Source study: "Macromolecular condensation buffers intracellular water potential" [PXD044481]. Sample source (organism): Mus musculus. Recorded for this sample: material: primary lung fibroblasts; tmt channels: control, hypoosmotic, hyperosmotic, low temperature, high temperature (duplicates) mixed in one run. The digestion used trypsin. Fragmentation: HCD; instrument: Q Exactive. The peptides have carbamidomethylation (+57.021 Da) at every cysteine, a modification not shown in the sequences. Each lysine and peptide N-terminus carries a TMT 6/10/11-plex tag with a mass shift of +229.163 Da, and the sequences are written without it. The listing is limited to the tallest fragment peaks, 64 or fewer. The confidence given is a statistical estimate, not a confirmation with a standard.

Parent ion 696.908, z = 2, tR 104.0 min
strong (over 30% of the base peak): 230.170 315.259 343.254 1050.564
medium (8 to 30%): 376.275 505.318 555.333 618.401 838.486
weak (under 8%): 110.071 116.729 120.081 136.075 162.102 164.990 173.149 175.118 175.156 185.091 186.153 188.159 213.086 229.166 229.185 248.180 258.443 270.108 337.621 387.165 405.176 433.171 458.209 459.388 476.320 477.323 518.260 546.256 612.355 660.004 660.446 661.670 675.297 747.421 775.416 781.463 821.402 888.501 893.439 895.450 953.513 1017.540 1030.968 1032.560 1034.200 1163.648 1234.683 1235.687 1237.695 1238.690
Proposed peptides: {"IPDGYLEK": "99%"}
Chemical formula: C59[13C]8H107N11[15N]2O18
Explained intensity: 80%
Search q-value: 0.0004
Protein: Cyclin-dependent kinase 17 (Cdk17, Q8K0D0)
Position in protein: 153-160
Observed mass: 1391.801 Da
Identified fragments: 230.17: whole tag | 315.26: a1 | 343.25: b1 | 1050.56: y7 | 838.49: y5 | 376.28: y1 | 505.32: y2 | 555.33: b3 | 618.40: y3 | 953.51: y6 | 433.17: internal-PDGY | 270.11: internal-PDG | 136.08: imm. Y | 1032.56: y7-H2O | 213.09: internal-PD | 775.42: b5 | 781.46: y4 | 675.30: internal-PDGYLE | 546.26: internal-PDGYL | 1017.54: b7 | 747.42: a5 | 612.36: b4 | 888.50: b6 | 185.09: internal-PD-CO